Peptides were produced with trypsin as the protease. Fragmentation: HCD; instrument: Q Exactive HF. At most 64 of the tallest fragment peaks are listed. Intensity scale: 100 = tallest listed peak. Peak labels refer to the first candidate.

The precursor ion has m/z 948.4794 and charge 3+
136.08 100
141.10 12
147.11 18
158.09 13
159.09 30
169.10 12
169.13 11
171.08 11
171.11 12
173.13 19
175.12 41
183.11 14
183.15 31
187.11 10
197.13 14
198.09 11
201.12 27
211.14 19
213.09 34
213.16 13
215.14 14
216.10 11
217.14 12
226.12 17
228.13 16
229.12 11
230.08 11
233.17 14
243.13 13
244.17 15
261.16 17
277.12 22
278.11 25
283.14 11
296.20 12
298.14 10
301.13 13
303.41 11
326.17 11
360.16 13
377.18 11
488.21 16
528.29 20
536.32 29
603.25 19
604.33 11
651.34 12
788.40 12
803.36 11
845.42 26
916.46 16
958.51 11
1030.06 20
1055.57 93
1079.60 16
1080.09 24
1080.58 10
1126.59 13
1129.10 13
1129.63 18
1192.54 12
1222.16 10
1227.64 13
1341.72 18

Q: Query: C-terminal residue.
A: Residue: arginine (R).

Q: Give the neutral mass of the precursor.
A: Using (m/z − 1.00728) × 3, the mass is 2842.416 Da.

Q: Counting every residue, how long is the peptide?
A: It contains 24 residues.

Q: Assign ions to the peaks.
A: Y immonium (136.08) | y(9)+ (1055.57) | y(1)+ (175.12) | internal-PD (213.09) | a(2)+ (183.15) | y(4)+ (536.32) | internal-SI (201.12) | y(7)+ (845.42) | internal-FE (277.12) | y(9)++ (528.29) | b(2)+ (211.14) | internal-SI-CO (173.13) | b(8)+ (916.46) | internal-PDFQ (488.21) | internal-SI-H2O (183.11) | internal-LT-H2O (197.13) | internal-LT (215.14) | internal-PDF (360.16) | y(10)+ (1126.59) | y(1)-NH3+ (158.09) | y(11)+ (1227.64) | internal-AP-CO (141.10) | internal-LG (171.11) | internal-AP (169.10) | y(5)+ (651.34) | b(10)+ (1192.54) | y(6)+ (788.40) | y(8)+ (958.51) | internal-NT-H2O (198.09) | b(7)+ (803.36) | internal-NT (216.10) | b(3)+ (326.17) | internal-DL (229.12)

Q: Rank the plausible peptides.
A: LPDFQDSIFEYFNTAPLGHDLTFR [probable]

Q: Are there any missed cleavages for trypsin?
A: No, none.

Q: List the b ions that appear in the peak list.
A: b2, b3, b7, b8 and b10.

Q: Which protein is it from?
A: non-specific serine/threonine protein kinase (CDC42BPB, A0ABI7X6C2), residues 944 to 967.

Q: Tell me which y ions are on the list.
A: y1, y4, y5, y6, y7, y8, y9, y10 and y11.